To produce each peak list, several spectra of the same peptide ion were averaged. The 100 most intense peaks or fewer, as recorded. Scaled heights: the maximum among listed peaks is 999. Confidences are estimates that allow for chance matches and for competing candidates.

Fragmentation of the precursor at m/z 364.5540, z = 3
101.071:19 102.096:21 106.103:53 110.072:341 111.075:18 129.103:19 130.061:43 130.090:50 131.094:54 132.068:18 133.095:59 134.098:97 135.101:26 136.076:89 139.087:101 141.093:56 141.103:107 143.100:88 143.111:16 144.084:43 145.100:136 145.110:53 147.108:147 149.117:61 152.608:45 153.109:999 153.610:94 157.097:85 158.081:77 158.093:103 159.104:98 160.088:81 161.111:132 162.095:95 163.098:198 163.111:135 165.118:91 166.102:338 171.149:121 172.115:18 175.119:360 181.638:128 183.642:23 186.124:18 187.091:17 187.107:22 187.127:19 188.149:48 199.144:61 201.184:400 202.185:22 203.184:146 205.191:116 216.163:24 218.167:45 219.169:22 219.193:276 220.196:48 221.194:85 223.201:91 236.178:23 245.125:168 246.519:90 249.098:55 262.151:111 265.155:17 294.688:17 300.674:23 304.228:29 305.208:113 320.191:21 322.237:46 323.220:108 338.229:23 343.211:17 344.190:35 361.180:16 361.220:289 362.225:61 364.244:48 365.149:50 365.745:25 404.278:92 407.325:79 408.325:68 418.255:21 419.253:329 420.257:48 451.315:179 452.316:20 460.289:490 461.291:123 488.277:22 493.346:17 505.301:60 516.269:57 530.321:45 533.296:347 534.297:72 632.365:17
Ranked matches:
  [iTRAQ8plex]-NNVVVSR: very strong
Modifications: an iTRAQ 8-plex tag on the N-terminus; Elemental formula: C39[13C]7H82N15[15N]O14; Theoretical neutral mass: 1090.6402 Da; Backbone bonds with an ion: 6 of 6; Protein: Small ribosomal subunit protein bS1 (rpsA, P0AG67); Residues: 164-170; Order not shown by the fragments: none
Fragment annotation:
460.289 → y4
175.119 → y1
533.296 → b2
419.253 → b1
361.220 → y3
245.125 → y2-NH3
461.291 → y4 13C
305.208 → cleaved tag
262.151 → y2
158.093 → y1-NH3
534.297 → b2 13C
362.225 → y3 13C
505.301 → a2
516.269 → b2-NH3
420.257 → b1 13C
344.190 → y3-NH3
187.127 → y5+++
343.211 → y3-H2O
632.365 → b3

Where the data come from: The sample originates from Escherichia coli. Peptide fragmentation: HCD.